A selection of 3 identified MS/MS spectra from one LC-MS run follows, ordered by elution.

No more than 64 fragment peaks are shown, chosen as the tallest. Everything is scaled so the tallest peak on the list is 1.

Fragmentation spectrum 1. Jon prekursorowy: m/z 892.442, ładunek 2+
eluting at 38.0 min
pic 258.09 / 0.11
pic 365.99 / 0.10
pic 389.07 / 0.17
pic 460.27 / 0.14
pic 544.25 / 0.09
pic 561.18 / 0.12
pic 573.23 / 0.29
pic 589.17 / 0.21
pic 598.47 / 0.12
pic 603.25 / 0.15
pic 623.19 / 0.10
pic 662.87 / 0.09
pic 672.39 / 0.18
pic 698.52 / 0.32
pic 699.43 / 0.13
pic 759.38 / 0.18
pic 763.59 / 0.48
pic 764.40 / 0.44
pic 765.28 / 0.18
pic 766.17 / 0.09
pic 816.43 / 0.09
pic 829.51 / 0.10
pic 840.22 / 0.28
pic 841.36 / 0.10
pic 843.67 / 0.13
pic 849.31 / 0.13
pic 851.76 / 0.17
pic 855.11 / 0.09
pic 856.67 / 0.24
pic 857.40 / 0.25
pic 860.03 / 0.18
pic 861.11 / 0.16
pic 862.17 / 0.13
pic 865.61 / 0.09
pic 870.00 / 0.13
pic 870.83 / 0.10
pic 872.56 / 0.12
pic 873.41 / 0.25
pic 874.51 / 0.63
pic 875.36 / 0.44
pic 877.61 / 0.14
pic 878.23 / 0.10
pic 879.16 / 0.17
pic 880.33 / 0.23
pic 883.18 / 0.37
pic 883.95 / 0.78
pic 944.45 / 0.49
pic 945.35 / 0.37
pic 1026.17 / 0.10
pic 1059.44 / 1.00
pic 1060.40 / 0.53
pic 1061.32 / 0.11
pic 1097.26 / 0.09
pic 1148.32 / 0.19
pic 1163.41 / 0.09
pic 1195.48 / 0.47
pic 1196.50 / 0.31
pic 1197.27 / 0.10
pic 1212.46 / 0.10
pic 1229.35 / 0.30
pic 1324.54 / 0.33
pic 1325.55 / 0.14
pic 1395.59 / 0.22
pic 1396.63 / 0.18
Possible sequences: {"AWMAEK(+8.01)DANSVTSSLR(+10.01)": "99%"}
Marked peaks:
pic 258.09 / 0.11 [b2]
pic 365.99 / 0.10 [unassigned]
pic 389.07 / 0.17 [b3]
pic 460.27 / 0.14 [b4]
pic 544.25 / 0.09 [unassigned]
pic 561.18 / 0.12 [a5]
pic 573.23 / 0.29 [y5]
pic 589.17 / 0.21 [b5]
pic 598.47 / 0.12 [y11^2+]
pic 603.25 / 0.15 [unassigned]
pic 623.19 / 0.10 [unassigned]
pic 662.87 / 0.09 [y12^2+]
pic 672.39 / 0.18 [y6]
pic 698.52 / 0.32 [y13^2+]
pic 699.43 / 0.13 [unassigned]
pic 759.38 / 0.18 [y7]
pic 763.59 / 0.48 [unassigned]
pic 764.40 / 0.44 [unassigned]
pic 765.28 / 0.18 [unassigned]
pic 766.17 / 0.09 [unassigned]
pic 816.43 / 0.09 [unassigned]
pic 829.51 / 0.10 [unassigned]
pic 840.22 / 0.28 [b7]
pic 841.36 / 0.10 [b7 isotope]
pic 843.67 / 0.13 [unassigned]
pic 849.31 / 0.13 [unassigned]
pic 851.76 / 0.17 [unassigned]
pic 855.11 / 0.09 [unassigned]
pic 856.67 / 0.24 [unassigned]
pic 857.40 / 0.25 [unassigned]
pic 860.03 / 0.18 [unassigned]
pic 861.11 / 0.16 [unassigned]
pic 862.17 / 0.13 [unassigned]
pic 865.61 / 0.09 [unassigned]
pic 870.00 / 0.13 [unassigned]
pic 870.83 / 0.10 [unassigned]
pic 872.56 / 0.12 [unassigned]
pic 873.41 / 0.25 [y8]
pic 874.51 / 0.63 [unassigned]
pic 875.36 / 0.44 [unassigned]
pic 877.61 / 0.14 [unassigned]
pic 878.23 / 0.10 [unassigned]
pic 879.16 / 0.17 [unassigned]
pic 880.33 / 0.23 [unassigned]
pic 883.18 / 0.37 [precursor-H2O^2+]
pic 883.95 / 0.78 [unassigned]
pic 944.45 / 0.49 [y9]
pic 945.35 / 0.37 [y9 isotope]
pic 1026.17 / 0.10 [unassigned]
pic 1059.44 / 1.00 [y10]
pic 1060.40 / 0.53 [y10 isotope]
pic 1061.32 / 0.11 [unassigned]
pic 1097.26 / 0.09 [unassigned]
pic 1148.32 / 0.19 [unassigned]
pic 1163.41 / 0.09 [unassigned]
pic 1195.48 / 0.47 [y11]
pic 1196.50 / 0.31 [y11 isotope]
pic 1197.27 / 0.10 [unassigned]
pic 1212.46 / 0.10 [unassigned]
pic 1229.35 / 0.30 [unassigned]
pic 1324.54 / 0.33 [y12]
pic 1325.55 / 0.14 [y12 isotope]
pic 1395.59 / 0.22 [y13]
pic 1396.63 / 0.18 [y13 isotope]

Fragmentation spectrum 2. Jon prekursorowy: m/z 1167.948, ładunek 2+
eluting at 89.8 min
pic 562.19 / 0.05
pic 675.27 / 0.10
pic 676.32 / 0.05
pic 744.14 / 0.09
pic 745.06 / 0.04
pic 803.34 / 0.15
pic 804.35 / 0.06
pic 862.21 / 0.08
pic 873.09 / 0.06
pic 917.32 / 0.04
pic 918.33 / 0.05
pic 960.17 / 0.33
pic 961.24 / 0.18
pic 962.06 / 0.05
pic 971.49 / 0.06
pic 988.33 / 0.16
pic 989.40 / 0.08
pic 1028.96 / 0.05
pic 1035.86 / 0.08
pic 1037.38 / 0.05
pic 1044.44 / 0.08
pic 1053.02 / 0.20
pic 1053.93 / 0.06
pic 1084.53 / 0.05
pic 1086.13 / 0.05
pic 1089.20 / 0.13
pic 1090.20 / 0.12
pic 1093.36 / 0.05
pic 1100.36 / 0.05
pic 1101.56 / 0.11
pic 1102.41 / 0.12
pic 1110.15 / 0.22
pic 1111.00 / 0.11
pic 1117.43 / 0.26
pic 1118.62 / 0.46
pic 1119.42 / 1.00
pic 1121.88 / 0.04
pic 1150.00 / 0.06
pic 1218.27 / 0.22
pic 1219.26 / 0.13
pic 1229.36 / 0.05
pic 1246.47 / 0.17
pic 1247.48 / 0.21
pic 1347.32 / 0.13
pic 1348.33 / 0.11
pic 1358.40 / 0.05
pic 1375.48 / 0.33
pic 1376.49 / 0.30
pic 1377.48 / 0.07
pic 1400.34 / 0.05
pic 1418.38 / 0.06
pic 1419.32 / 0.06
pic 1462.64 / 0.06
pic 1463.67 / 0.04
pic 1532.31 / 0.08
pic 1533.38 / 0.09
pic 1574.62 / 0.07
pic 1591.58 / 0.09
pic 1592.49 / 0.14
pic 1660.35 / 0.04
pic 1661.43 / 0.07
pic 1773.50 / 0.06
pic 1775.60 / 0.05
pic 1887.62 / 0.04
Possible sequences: {"FVEWLQNAEEESES(+79.97)EGEEN": "95%"}
Marked peaks:
pic 562.19 / 0.05 [b4]
pic 675.27 / 0.10 [b5]
pic 676.32 / 0.05 [b5 isotope]
pic 744.14 / 0.09 [y6]
pic 745.06 / 0.04 [y6 isotope]
pic 803.34 / 0.15 [b6]
pic 804.35 / 0.06 [b6 isotope]
pic 862.21 / 0.08 [y8-H3PO4]
pic 873.09 / 0.06 [y7]
pic 917.32 / 0.04 [b7]
pic 918.33 / 0.05 [unassigned]
pic 960.17 / 0.33 [y8]
pic 961.24 / 0.18 [y8 isotope]
pic 962.06 / 0.05 [unassigned]
pic 971.49 / 0.06 [b8-NH3]
pic 988.33 / 0.16 [b8]
pic 989.40 / 0.08 [b8 isotope]
pic 1028.96 / 0.05 [unassigned]
pic 1035.86 / 0.08 [unassigned]
pic 1037.38 / 0.05 [unassigned]
pic 1044.44 / 0.08 [unassigned]
pic 1053.02 / 0.20 [unassigned]
pic 1053.93 / 0.06 [unassigned]
pic 1084.53 / 0.05 [unassigned]
pic 1086.13 / 0.05 [unassigned]
pic 1089.20 / 0.13 [y9]
pic 1090.20 / 0.12 [unassigned]
pic 1093.36 / 0.05 [unassigned]
pic 1100.36 / 0.05 [b9-NH3]
pic 1101.56 / 0.11 [unassigned]
pic 1102.41 / 0.12 [unassigned]
pic 1110.15 / 0.22 [unassigned]
pic 1111.00 / 0.11 [unassigned]
pic 1117.43 / 0.26 [b9]
pic 1118.62 / 0.46 [unassigned]
pic 1119.42 / 1.00 [precursor-H3PO4^2+]
pic 1121.88 / 0.04 [unassigned]
pic 1150.00 / 0.06 [unassigned]
pic 1218.27 / 0.22 [y10]
pic 1219.26 / 0.13 [y10 isotope]
pic 1229.36 / 0.05 [b10-NH3]
pic 1246.47 / 0.17 [b10]
pic 1247.48 / 0.21 [unassigned]
pic 1347.32 / 0.13 [y11]
pic 1348.33 / 0.11 [y11 isotope]
pic 1358.40 / 0.05 [b11-NH3]
pic 1375.48 / 0.33 [b11]
pic 1376.49 / 0.30 [b11 isotope]
pic 1377.48 / 0.07 [unassigned]
pic 1400.34 / 0.05 [y12-H2O]
pic 1418.38 / 0.06 [y12]
pic 1419.32 / 0.06 [y12 isotope]
pic 1462.64 / 0.06 [b12]
pic 1463.67 / 0.04 [b12 isotope]
pic 1532.31 / 0.08 [y13]
pic 1533.38 / 0.09 [y13 isotope]
pic 1574.62 / 0.07 [b13-NH3]
pic 1591.58 / 0.09 [b13]
pic 1592.49 / 0.14 [unassigned]
pic 1660.35 / 0.04 [y14]
pic 1661.43 / 0.07 [unassigned]
pic 1773.50 / 0.06 [y15]
pic 1775.60 / 0.05 [unassigned]
pic 1887.62 / 0.04 [b15]

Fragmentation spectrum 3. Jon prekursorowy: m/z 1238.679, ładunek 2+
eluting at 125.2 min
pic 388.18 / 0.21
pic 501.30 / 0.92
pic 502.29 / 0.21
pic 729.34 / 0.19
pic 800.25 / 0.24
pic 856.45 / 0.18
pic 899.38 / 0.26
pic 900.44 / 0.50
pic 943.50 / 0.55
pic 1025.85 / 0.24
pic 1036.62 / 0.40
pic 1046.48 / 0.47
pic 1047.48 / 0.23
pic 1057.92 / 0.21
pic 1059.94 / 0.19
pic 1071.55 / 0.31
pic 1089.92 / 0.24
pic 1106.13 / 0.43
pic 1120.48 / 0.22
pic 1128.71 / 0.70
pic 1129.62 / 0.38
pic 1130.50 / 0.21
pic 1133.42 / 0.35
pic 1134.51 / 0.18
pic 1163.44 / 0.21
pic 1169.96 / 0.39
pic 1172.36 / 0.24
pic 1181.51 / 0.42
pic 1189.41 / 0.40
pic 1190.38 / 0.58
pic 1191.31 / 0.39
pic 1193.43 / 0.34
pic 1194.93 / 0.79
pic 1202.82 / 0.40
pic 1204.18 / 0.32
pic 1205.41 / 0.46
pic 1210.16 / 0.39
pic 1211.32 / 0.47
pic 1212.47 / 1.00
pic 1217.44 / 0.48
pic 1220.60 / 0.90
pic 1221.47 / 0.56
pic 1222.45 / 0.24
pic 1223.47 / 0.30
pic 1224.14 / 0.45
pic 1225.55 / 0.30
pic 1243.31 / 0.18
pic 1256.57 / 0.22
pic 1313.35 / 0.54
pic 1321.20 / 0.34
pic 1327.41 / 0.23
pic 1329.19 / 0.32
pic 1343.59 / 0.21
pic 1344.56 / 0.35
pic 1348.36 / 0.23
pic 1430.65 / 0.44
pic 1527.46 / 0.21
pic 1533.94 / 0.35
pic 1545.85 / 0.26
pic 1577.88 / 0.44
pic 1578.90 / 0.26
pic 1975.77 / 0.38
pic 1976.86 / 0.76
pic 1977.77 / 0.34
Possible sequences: {"(+43.01)-QYAPLLAVFSSQGQSELILLQK": "90%"}
Marked peaks:
pic 388.18 / 0.21 [y3 or b3-H2O]
pic 501.30 / 0.92 [y4]
pic 502.29 / 0.21 [y4 isotope]
pic 729.34 / 0.19 [b6]
pic 800.25 / 0.24 [b7]
pic 856.45 / 0.18 [y7]
pic 899.38 / 0.26 [b8]
pic 900.44 / 0.50 [unassigned]
pic 943.50 / 0.55 [y8]
pic 1025.85 / 0.24 [unassigned]
pic 1036.62 / 0.40 [unassigned]
pic 1046.48 / 0.47 [b9]
pic 1047.48 / 0.23 [b9 isotope]
pic 1057.92 / 0.21 [unassigned]
pic 1059.94 / 0.19 [unassigned]
pic 1071.55 / 0.31 [y9]
pic 1089.92 / 0.24 [unassigned]
pic 1106.13 / 0.43 [unassigned]
pic 1120.48 / 0.22 [unassigned]
pic 1128.71 / 0.70 [y10]
pic 1129.62 / 0.38 [y10 isotope]
pic 1130.50 / 0.21 [unassigned]
pic 1133.42 / 0.35 [b10]
pic 1134.51 / 0.18 [b10 isotope]
pic 1163.44 / 0.21 [unassigned]
pic 1169.96 / 0.39 [unassigned]
pic 1172.36 / 0.24 [unassigned]
pic 1181.51 / 0.42 [unassigned]
pic 1189.41 / 0.40 [unassigned]
pic 1190.38 / 0.58 [unassigned]
pic 1191.31 / 0.39 [unassigned]
pic 1193.43 / 0.34 [unassigned]
pic 1194.93 / 0.79 [unassigned]
pic 1202.82 / 0.40 [unassigned]
pic 1204.18 / 0.32 [unassigned]
pic 1205.41 / 0.46 [unassigned]
pic 1210.16 / 0.39 [unassigned]
pic 1211.32 / 0.47 [unassigned]
pic 1212.47 / 1.00 [unassigned]
pic 1217.44 / 0.48 [unassigned]
pic 1220.60 / 0.90 [b11]
pic 1221.47 / 0.56 [b11 isotope]
pic 1222.45 / 0.24 [unassigned]
pic 1223.47 / 0.30 [unassigned]
pic 1224.14 / 0.45 [unassigned]
pic 1225.55 / 0.30 [unassigned]
pic 1243.31 / 0.18 [unassigned]
pic 1256.57 / 0.22 [y11]
pic 1313.35 / 0.54 [unassigned]
pic 1321.20 / 0.34 [unassigned]
pic 1327.41 / 0.23 [unassigned]
pic 1329.19 / 0.32 [unassigned]
pic 1343.59 / 0.21 [y12]
pic 1344.56 / 0.35 [unassigned]
pic 1348.36 / 0.23 [unassigned]
pic 1430.65 / 0.44 [y13]
pic 1527.46 / 0.21 [unassigned]
pic 1533.94 / 0.35 [b14]
pic 1545.85 / 0.26 [unassigned]
pic 1577.88 / 0.44 [y14]
pic 1578.90 / 0.26 [y14 isotope]
pic 1975.77 / 0.38 [unassigned]
pic 1976.86 / 0.76 [unassigned]
pic 1977.77 / 0.34 [unassigned]

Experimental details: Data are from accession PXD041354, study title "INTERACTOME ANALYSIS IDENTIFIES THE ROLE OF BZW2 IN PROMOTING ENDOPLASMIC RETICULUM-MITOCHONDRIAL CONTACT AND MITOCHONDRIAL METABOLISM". Biological source: Homo sapiens. The study maps the interactome of BZW2, a little-studied cancer-promoting protein, using SILAC-labelled anti-FLAG pull-downs from HEK293 cells expressing Flag-tagged versus tag-free BZW2. Two forward and two label-swapped reverse experiments were run, and each run mixes tagged and control pull-downs, so enrichment is read from heavy/light ratios within runs. Peptides were generated by digestion with trypsin. Instrument and fragmentation method: Orbitrap Fusion, CID. Expect fragment mass errors of up to 0.5 m/z.